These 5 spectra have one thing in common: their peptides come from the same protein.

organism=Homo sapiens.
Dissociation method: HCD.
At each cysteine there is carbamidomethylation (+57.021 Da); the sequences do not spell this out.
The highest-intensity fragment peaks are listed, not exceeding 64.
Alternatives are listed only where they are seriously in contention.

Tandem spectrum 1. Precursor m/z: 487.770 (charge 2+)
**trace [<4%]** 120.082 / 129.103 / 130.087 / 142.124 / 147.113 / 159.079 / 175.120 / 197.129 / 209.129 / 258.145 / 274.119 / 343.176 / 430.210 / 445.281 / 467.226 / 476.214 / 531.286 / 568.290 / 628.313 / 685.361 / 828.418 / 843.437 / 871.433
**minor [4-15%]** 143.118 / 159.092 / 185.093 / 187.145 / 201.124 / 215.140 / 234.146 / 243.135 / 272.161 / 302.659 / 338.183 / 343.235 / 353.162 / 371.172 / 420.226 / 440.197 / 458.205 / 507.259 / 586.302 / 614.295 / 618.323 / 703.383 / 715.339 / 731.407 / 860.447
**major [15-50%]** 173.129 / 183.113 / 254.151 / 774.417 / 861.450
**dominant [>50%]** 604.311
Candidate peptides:
1. ISAVPSWSK [99%]
Marked peaks:
- y5, 604.311
- y8, 861.450
- b3-H2O, 254.151
- y7, 774.417
- a2, 173.129
- b2-H2O, 183.113
- b2, 201.124
- b3, 272.161
- y6, 703.383
- y3, 420.226
- W immonium, 159.092
- int PSW-H2O, 353.162
- y5-H2O, 586.302
- y4, 507.259
- int PSWS, 458.205
- y2, 234.146
- y5(2+), 302.659
- int PSW, 371.172
- int PS, 185.093
- int SAV, 258.145
- y1-H2O, 129.103
- y8-H2O, 843.437
- y1, 147.113
- int SW, 274.119
- int SA, 159.079
- y1-NH3, 130.087
- int VP, 197.129

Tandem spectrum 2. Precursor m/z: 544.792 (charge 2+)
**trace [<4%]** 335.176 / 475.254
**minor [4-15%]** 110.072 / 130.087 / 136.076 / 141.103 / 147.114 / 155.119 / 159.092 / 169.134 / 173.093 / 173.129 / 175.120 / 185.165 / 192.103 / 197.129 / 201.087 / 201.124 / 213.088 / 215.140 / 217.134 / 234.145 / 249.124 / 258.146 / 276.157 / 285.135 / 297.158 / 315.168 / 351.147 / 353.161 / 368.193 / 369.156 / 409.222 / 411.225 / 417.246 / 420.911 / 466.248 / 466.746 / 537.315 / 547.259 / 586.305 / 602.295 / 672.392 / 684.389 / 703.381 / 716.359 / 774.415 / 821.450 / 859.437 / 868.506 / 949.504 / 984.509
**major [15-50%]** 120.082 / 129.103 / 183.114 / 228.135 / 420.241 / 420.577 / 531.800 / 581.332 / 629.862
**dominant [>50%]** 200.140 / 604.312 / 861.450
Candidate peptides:
1. NISAVPSWSK [99%]
Marked peaks:
- a2, 200.140
- y8, 861.450
- y5, 604.312
- b2, 228.135
- y1-H2O, 129.103
- y1, 147.114
- y6, 703.381
- y7, 774.415
- y1-NH3, 130.087
- int SAV, 258.146
- y2, 234.145
- y5-H2O, 586.305
- W immonium, 159.092
- b4-H2O, 368.193
- b3, 315.168
- b3-H2O, 297.158

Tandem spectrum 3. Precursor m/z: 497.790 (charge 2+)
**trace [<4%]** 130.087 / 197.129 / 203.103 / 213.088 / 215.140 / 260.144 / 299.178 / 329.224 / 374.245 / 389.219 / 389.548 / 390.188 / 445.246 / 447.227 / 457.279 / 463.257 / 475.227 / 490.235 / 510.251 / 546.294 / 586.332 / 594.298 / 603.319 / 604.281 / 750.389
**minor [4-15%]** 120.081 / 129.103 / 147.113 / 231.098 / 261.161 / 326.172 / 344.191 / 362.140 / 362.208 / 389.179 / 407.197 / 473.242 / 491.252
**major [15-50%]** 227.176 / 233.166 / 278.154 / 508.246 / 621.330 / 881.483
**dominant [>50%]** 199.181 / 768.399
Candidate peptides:
1. ILFITEMK [90%]
Marked peaks:
- y6, 768.399
- a2, 199.181
- y4, 508.246
- b2, 227.176
- y5, 621.330
- y7, 881.483
- y2, 278.154
- int LF-CO, 233.166
- int LF, 261.161
- F immonium, 120.081
- int TE, 231.098
- int FITE, 491.252
- y3, 407.197
- int FIT, 362.208
- y1, 147.113
- y1-H2O, 129.103
- int TEM, 362.140
- b3, 374.245
- y6-H2O, 750.389
- y2-H2O, 260.144
- y1-NH3, 130.087
- y4-H2O, 490.235
- y5-H2O, 603.319
- int ITEM, 475.227
- int IT-H2O, 197.129
- int IT, 215.140
- int TE-CO, 203.103
- int TE-H2O, 213.088

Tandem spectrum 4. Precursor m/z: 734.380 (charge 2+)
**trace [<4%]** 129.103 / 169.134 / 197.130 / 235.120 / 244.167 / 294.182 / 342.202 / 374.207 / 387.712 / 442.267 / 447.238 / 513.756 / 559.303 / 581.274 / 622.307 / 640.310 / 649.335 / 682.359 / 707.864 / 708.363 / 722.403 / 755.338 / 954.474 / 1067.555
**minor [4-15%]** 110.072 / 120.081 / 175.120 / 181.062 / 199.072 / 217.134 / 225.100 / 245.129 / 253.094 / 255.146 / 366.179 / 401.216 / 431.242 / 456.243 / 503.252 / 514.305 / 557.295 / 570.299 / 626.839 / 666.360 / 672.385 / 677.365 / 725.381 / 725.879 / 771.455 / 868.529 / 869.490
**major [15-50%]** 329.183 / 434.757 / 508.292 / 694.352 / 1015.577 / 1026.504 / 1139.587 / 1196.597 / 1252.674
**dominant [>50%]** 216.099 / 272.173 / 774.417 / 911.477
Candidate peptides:
1. SQLIDHPYLEPR [90%]
Marked peaks:
- y6, 774.417
- y2, 272.173
- b2, 216.099
- y7, 911.477
- b3, 329.183
- y8, 1026.504
- y9, 1139.587
- b6, 694.352
- b10, 1196.597
- y10, 1252.674
- a6, 666.360
- y10(2+), 626.839
- y7(2+), 456.243
- H immonium, 110.072
- y5, 677.365
- y1, 175.120
- y2-NH3, 255.146
- y9(2+), 570.299
- int DH, 253.094
- y3, 401.216
- parent-NH3(2+), 725.879
- b5, 557.295
- b2-NH3, 199.072
- parent-H2O(2+), 725.381
- int DH-CO, 225.100
- y4, 514.305
- int IDH, 366.179
- int PYLE, 503.252
- b9, 1067.555
- y7-H2O(2+), 447.238
- b4, 442.267
- int LID, 342.202
- y8(2+), 513.756
- b8, 954.474
- int HP, 235.120
- y11-NH3(2+), 682.359
- int PYL, 374.207
- y6(2+), 387.712

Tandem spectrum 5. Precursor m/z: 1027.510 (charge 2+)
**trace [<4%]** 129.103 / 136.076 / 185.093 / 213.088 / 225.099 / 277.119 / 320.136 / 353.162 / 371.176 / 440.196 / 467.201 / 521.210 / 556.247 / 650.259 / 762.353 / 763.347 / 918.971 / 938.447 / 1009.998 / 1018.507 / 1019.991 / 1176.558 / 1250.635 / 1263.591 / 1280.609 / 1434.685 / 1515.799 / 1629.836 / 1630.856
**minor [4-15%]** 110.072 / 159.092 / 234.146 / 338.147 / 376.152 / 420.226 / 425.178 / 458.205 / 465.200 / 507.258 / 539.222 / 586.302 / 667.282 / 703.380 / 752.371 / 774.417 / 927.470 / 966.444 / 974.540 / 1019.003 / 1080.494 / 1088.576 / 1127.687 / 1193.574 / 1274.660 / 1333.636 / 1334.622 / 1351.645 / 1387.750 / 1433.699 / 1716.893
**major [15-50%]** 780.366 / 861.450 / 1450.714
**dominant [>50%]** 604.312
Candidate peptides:
1. AEHSNQLWNISAVPSWSK [99%]
Marked peaks:
- y5, 604.312
- b13, 1450.714
- b7, 780.366
- y8, 861.450
- b10, 1193.574
- b6, 667.282
- y11, 1274.660
- b8, 966.444
- b3, 338.147
- y6, 703.380
- y16(2+), 927.470
- y10, 1088.576
- parent-NH3(2+), 1019.003
- b9, 1080.494
- b12, 1351.645
- y3, 420.226
- y5-H2O, 586.302
- y2, 234.146
- W immonium, 159.092
- b4, 425.178
- b12-H2O, 1333.636
- y7, 774.417
- b13-NH3, 1433.699
- H immonium, 110.072
- b12-NH3, 1334.622
- y12, 1387.750
- y9, 974.540
- y4, 507.258
- int PSWS, 458.205
- b5, 539.222
- a7, 752.371
- b6-NH3, 650.259
- b11, 1280.609
- parent-H2O(2+), 1018.507
- int PSW-H2O, 353.162
- b3-H2O, 320.136
- int PSW, 371.176
- b7-NH3, 763.347
- b7-H2O, 762.353
- b5-H2O, 521.210
- y13, 1515.799
- y1-H2O, 129.103
- int HS, 225.099
- y14, 1629.836
- a8, 938.447
- b10-NH3, 1176.558
- int PS, 185.093
- int HSNQ, 467.201
- b11-NH3, 1263.591

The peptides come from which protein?
Serine/threonine-protein phosphatase 2A activator (PTPA, Q15257).

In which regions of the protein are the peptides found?
SQLIDHPYLEPR (260-271), ILFITEMK (292-299), AEHSNQLWNISAVPSWSK (304-321), NISAVPSWSK (312-321), ISAVPSWSK (313-321).

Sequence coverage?
38 out of 358 residues (11%).